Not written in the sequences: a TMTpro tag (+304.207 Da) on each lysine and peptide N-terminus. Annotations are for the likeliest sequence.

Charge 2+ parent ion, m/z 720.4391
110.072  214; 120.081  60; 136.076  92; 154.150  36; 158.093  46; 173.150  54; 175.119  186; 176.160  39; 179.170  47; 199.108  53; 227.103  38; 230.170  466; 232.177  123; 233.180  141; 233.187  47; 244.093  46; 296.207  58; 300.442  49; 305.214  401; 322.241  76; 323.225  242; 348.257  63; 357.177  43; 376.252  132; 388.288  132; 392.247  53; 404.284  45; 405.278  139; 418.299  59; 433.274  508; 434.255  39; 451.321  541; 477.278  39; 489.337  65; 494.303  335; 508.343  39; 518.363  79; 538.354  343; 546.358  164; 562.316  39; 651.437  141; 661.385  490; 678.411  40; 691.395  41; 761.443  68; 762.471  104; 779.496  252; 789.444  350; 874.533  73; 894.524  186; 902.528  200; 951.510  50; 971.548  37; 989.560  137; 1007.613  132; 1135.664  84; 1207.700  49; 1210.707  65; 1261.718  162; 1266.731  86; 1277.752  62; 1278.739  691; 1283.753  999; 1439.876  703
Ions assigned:
* 451.321 = y1 +K
* 538.354 = y2 +S
* 651.437 = y3 +L
* 779.496 = y4 +Q
* 894.524 = y5 +D
* 1007.613 = y6 +I
* 433.274 = b1 +Q
* 546.358 = b2 +I
* 661.385 = b3 +D
* 789.444 = b4 +Q
* 902.528 = b5 +L
* 989.560 = b6 +S
* 762.471 = y4-NH3
* 971.548 = b6-H2O
* 405.278 = a1
* 518.363 = a2
* 874.533 = a5
* 1439.876 = precursor
* 357.177 = internal IDQ
* 305.214 = cleaved tag
Best candidate: QIDQLSK (confidence 99%)
Modified residues: only the fixed ones
Chemical formula: C51[13C]14H112N12[15N]4O19
Calculated mass: 1438.8641 Da
Mass error: -0.3 ppm
Source protein: Thyroid receptor-interacting protein 11 (TRIP11, Q15643)
Location: 1045-1051
Protein's organism: Homo sapiens
Order taken from the database: none

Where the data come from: The sample is from Homo sapiens. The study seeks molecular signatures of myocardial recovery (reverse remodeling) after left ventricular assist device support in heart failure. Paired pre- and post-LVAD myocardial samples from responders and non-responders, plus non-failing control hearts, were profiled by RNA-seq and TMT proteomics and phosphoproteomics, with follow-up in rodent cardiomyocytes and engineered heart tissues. Cleavage enzyme: trypsin. Instrument: Q Exactive HF-X. Where isotope peaks gave a fragment's charge, it was converted to its singly charged m/z.